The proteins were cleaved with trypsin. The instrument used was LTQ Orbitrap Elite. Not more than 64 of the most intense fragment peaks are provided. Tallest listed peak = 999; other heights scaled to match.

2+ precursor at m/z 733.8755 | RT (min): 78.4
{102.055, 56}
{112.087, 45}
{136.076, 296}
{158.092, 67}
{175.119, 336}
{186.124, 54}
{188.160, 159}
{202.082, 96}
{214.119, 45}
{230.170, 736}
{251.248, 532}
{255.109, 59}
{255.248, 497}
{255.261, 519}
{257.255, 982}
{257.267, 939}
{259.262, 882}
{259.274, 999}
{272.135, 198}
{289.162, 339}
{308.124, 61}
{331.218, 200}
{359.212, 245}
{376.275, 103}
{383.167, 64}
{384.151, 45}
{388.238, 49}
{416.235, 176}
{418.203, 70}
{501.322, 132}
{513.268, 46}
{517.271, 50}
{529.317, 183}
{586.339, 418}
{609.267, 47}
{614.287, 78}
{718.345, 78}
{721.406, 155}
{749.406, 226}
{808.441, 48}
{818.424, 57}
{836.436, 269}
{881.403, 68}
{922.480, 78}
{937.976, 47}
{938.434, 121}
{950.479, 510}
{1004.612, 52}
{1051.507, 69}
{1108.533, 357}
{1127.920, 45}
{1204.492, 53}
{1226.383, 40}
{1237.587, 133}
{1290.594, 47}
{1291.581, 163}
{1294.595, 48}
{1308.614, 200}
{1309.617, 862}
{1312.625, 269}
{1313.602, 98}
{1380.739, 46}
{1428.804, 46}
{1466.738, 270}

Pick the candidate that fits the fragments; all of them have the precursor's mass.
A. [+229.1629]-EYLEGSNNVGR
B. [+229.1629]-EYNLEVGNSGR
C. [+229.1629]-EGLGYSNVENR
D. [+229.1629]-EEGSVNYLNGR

C fits best.

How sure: confident, 99%
Fragment ions:
175.119: y1
289.162: y2
418.203: y3
517.271: y4
718.345: y6
881.403: y7
938.434: y8
1051.507: y9
1108.533: y10
359.212: b1
416.235: b2
529.317: b3
586.339: b4
749.406: b5
836.436: b6
950.479: b7
158.092: y1-NH3
272.135: y2-NH3
614.287: y5-NH3
818.424: b6-H2O
331.218: a1
388.238: a2
501.322: a3
721.406: a5
808.441: a6
922.480: a7
1466.738: precursor
308.124: internal GYS
102.055: imm(E)
112.087: imm(R-NH3)
136.076: imm(Y)
230.170: cleaved tag